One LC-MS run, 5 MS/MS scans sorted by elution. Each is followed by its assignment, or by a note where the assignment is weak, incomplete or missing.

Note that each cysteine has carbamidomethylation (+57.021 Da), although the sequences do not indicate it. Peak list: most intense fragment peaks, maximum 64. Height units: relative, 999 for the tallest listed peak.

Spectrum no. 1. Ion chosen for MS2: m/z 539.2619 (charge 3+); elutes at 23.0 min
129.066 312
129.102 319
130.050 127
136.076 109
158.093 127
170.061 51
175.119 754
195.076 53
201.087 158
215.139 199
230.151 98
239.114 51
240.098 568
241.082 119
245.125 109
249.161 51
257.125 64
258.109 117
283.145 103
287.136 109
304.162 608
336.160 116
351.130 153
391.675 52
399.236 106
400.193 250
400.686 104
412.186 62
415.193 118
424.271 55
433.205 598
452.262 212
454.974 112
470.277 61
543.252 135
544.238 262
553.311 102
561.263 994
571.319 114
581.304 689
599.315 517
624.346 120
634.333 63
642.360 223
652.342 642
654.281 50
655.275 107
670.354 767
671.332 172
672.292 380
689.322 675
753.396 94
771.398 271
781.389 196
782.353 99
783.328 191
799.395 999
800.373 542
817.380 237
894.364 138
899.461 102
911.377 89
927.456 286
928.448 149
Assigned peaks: y(1) 175.12; y(2) 304.16; y(3) 433.21; y(4) 561.26; y(5) 689.32; y(6) 817.38; b(3) 399.24; b(4) 470.28; b(5) 599.32; b(6) 670.35; b(7) 799.40; b(8) 927.46; y(1)-NH3 158.09; y(2)-NH3 287.14; y(3)-H2O 415.19; y(4)-H2O 543.25; y(4)-NH3 544.24; y(5)-NH3 672.29; y(5)-H2O^2 336.16; y(6)-H2O^2 400.19; b(4)-H2O 452.26; b(5)-H2O 581.30; b(6)-H2O 652.34; b(7)-H2O 781.39; a(2) 215.14; a(5) 571.32; a(6) 642.36; a(7) 771.40; a(8) 899.46; int(AE) 201.09; int(EQ-H2O) 240.10; int(QQ) 257.13; int(EQ) 258.11
Match: EIRAEAEQQQQ(+0.98)ER
Estimated probability: 99%
Mods: deamidation on Q11 | Mass error: +2.5 ppm | Source protein: Phakinin (BFSP2, Q13515)

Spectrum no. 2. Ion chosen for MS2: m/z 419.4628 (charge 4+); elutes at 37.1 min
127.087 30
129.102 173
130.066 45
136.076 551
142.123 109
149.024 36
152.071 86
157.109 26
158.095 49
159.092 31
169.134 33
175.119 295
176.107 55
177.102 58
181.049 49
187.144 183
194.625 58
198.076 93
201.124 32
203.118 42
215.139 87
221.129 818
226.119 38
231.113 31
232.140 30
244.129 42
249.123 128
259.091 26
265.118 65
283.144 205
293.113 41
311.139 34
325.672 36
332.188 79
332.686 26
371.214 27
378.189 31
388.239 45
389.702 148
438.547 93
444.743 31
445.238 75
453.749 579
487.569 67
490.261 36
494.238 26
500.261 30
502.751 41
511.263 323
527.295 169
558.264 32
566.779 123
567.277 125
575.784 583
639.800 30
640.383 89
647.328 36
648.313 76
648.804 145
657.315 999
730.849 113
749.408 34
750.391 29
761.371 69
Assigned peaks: y(1) 175.12; y(3) 388.24; y(3)^2 194.63; y(6)^2 389.70; y(7)^2 453.75; y(8)^2 511.26; y(9)^2 575.78; y(10)^2 657.32; y(10)^3 438.55; y(11)^2 730.85; y(11)^3 487.57; b(2) 215.14; y(1)-H2O 157.11; y(1)-NH3 158.10; y(3)-NH3 371.21; y(4)-NH3 500.26; y(5)-NH3 647.33; y(6)-NH3 761.37; y(7)-NH3^2 445.24; y(8)-NH3^2 502.75; y(9)-H2O^2 566.78; y(10)-H2O^2 648.31; y(10)-NH3^2 648.80; a(2) 187.14; int(TF-CO) 221.13; int(TF-H2O) 231.11; int(DK) 244.13; int(TF) 249.12; int(YE-CO) 265.12; int(FY-CO) 283.14; int(YE) 293.11; int(FY) 311.14; immonium Y 136.08; y(9)-H2O^2 13C 567.28
Match: ITFYEDKNFQ(+0.98)GRR
Estimated probability: 80%
Runners-up: ITFYEDKN(+0.98)FQGRR (15%)
Localization is not certain.
Source protein: Gamma-crystallin S (CRYGS, P22914)

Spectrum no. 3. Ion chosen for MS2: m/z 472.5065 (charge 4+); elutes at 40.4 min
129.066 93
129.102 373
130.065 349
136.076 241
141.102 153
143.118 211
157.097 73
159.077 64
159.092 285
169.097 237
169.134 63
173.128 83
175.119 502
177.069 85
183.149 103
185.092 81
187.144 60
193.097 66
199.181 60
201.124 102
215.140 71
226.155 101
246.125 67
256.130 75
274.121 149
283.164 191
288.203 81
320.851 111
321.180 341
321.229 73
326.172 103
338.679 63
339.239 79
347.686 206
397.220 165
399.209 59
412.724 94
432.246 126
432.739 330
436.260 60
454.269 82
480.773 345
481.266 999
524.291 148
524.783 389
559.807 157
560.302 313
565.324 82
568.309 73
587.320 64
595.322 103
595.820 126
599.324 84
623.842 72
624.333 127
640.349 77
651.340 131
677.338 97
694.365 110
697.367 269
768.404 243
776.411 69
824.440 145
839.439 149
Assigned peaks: y(1) 175.12; y(4) 565.32; y(4)^2 283.16; y(5) 694.37; y(5)^2 347.69; y(6)^2 397.22; y(7)^2 432.74; y(8)^2 481.27; y(8)^3 321.18; y(9)^2 524.78; y(10)^2 560.30; y(11)^2 595.82; y(12)^2 624.33; b(2) 226.16; b(3) 339.24; b(4) 454.27; b(5) 640.35; b(6) 697.37; b(7) 768.40; b(8) 839.44; y(5)-NH3 677.34; y(5)-H2O^2 338.68; y(6)-NH3 776.41; b(3)-H2O 321.23; b(4)-H2O 436.26; int(GA) 129.07; int(PA-CO) 141.10; int(SP-CO) 157.10; int(AS) 159.08; int(PA) 169.10; int(SP) 185.09; int(ASP) 256.13; int(PID) 326.17; immonium W 159.09
Match: KPIDWGAASPAVQ(+0.98)SFRR
Estimated probability: 99%
Mods: deamidation on Q13 | Mass error: +9.0 ppm | Source protein: Gamma-crystallin S (CRYGS, P22914)

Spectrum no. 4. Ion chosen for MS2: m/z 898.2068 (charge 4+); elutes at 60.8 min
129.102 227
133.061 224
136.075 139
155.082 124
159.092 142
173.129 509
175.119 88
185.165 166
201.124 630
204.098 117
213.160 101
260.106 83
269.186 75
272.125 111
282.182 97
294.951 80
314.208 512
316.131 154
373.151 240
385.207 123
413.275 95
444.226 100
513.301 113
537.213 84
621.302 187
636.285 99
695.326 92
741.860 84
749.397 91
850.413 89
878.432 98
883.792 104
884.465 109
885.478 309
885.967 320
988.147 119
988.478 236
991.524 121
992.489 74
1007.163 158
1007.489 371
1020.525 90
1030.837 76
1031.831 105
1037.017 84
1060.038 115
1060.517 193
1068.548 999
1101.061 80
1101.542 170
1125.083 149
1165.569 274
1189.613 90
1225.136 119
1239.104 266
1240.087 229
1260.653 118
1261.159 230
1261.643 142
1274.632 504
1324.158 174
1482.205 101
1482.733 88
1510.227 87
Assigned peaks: y(1) 175.12; y(5) 621.30; y(6) 749.40; y(7) 878.43; y(8) 991.52; y(17)^2 1037.02; y(19)^2 1165.57; y(20)^2 1239.10; y(21)^2 1274.63; y(22)^2 1324.16; y(24)^3 988.15; y(25)^2 1510.23; y(25)^3 1007.16; y(26)^3 1030.84; b(2) 201.12; b(3) 314.21; b(4) 413.28; b(12) 1260.65; a(2) 173.13; int(GPW(+31.99)) 373.15; immonium Y 136.08; immonium W 159.09; y(24)^3 13C 988.48
Match: SIIVSAGPW(+31.99)VAFEQSNFRGEMFILEKGEYPR
Estimated probability: 85%
Mods: dioxidation on W9 | Mass error: +7.5 ppm | Source protein: Beta-crystallin B1 (CRYBB1, P53674)

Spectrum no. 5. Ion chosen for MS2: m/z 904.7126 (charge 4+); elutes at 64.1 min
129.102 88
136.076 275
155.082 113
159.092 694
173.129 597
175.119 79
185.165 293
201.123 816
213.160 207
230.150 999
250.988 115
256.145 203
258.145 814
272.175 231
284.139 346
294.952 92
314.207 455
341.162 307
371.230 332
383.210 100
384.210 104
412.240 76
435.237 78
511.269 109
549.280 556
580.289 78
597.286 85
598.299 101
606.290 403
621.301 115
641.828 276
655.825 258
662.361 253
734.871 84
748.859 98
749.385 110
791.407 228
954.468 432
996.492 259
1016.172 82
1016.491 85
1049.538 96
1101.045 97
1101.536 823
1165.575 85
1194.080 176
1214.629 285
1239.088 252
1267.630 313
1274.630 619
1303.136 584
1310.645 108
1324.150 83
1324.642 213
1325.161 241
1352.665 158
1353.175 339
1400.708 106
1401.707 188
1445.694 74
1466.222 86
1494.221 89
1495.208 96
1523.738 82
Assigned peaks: no ion series assigned
Match: unassigned

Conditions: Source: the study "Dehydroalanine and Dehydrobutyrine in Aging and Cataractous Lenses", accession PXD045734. Sample source (organism): Homo sapiens. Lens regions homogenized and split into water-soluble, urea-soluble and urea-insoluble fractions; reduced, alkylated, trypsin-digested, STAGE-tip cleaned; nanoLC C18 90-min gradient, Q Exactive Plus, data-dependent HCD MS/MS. Sample conditions: material: lens fiber cells; extract: urea-insoluble fraction; lens region: outer nucleus. Protease for the digest: trypsin. Fragmentation was done with HCD.